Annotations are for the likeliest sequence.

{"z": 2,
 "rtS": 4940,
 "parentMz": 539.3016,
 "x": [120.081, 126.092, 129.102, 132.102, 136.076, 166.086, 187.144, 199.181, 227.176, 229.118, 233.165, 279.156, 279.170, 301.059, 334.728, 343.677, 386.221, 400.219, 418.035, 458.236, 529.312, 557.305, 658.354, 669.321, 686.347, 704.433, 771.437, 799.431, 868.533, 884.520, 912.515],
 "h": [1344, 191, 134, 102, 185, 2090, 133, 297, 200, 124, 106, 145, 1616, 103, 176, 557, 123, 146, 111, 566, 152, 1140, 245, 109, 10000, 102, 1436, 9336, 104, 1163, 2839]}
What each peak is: [(166.086, "y1"), (279.170, "y2"), (458.236, "b4"), (557.305, "b5"), (279.156, "b5++"), (686.347, "b6"), (343.677, "b6++"), (799.431, "b7"), (400.219, "b7++"), (912.515, "b8"), (669.321, "b6-NH3"), (529.312, "a5"), (658.354, "a6"), (771.437, "a7"), (884.520, "a8"), (199.181, "internal-IL-CO"), (227.176, "internal-IL"), (229.118, "internal-VE"), (120.081, "imm F")]
Rank 1: RDSVVEILF
Probability: 99%
Modifications: none
Theoretical neutral mass: 1076.5866 Da
Mass error: +1.9 ppm
Explained intensity: 96%
Organism: Homo sapiens
Precursor neutral mass: 1076.589 Da

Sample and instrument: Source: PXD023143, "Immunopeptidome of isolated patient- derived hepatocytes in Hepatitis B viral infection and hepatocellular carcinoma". The sample material stems from Homo sapiens. Experimental condition: extract: HLA-I bound peptides (immunoprecipitation). Protease digestion: not performed. Acquisition: HCD on Orbitrap Fusion Lumos.